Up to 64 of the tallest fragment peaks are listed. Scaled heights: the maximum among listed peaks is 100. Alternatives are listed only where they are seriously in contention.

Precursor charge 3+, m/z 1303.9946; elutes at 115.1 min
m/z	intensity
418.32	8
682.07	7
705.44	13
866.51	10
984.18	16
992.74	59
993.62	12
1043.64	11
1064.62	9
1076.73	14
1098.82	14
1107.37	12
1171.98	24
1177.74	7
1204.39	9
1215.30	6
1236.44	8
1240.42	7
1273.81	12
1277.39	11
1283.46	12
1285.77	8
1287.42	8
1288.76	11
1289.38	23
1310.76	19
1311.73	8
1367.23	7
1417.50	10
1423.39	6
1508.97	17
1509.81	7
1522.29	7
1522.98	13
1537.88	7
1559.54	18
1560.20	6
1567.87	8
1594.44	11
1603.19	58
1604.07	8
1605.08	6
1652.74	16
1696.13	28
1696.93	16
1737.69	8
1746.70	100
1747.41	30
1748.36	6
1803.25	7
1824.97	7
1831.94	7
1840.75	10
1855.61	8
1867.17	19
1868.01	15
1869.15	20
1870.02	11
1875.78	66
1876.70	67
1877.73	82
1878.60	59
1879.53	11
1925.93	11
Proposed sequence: (tmtpro)-ITSVSTGNLC(cam)TEEQTPPPRPEAYPIPTQ(deam)TYTR
Confidence in the match: 30%
Assignments:
418.32	8	b1
682.07	7	n/a
705.44	13	b4
866.51	10	n/a
984.18	16	y17-H2O++
992.74	59	y17++
993.62	12	n/a
1043.64	11	y18++
1064.62	9	b8
1076.73	14	n/a
1098.82	14	n/a
1107.37	12	y19++
1171.98	24	y20++
1177.74	7	b9
1204.39	9	n/a
1215.30	6	n/a
1236.44	8	y21++
1240.42	7	y10
1273.81	12	n/a
1277.39	11	n/a
1283.46	12	n/a
1285.77	8	n/a
1287.42	8	y22++
1288.76	11	n/a
1289.38	23	n/a
1310.76	19	n/a
1311.73	8	n/a
1367.23	7	y23++
1417.50	10	b23++
1423.39	6	n/a
1508.97	17	y26++
1509.81	7	n/a
1522.29	7	b25++
1522.98	13	n/a
1537.88	7	y13
1559.54	18	y27++
1560.20	6	n/a
1567.87	8	b12
1594.44	11	y28-H2O++
1603.19	58	y28++
1604.07	8	n/a
1605.08	6	n/a
1652.74	16	y29++
1696.13	28	y30++
1696.93	16	n/a
1737.69	8	n/a
1746.70	100	y31++
1747.41	30	n/a
1748.36	6	n/a
1803.25	7	n/a
1824.97	7	b14
1831.94	7	n/a
1840.75	10	n/a
1855.61	8	n/a
1867.17	19	n/a
1868.01	15	n/a
1869.15	20	n/a
1870.02	11	n/a
1875.78	66	n/a
1876.70	67	n/a
1877.73	82	n/a
1878.60	59	n/a
1879.53	11	n/a
1925.93	11	b15

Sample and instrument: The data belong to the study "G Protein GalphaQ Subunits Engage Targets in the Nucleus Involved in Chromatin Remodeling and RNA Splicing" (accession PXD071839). The biological source of the sample is Homo sapiens. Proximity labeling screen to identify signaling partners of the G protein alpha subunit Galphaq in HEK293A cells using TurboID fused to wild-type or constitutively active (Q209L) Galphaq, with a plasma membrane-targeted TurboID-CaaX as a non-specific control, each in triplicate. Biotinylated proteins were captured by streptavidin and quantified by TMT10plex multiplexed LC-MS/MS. Conditions of this sample: strain: HEK293A; material: cells; extract: streptavidin pulldown of biotinylated proteins; multiplexed conditions: Galphaq(Q209L)-TurboID, Galphaq(wild type)-TurboID, TurboID-CaaX control. Proteins were cut into peptides with trypsin. MS2 spectra: CID, acquired on Orbitrap Fusion. Expect fragment mass errors of up to 0.5 m/z.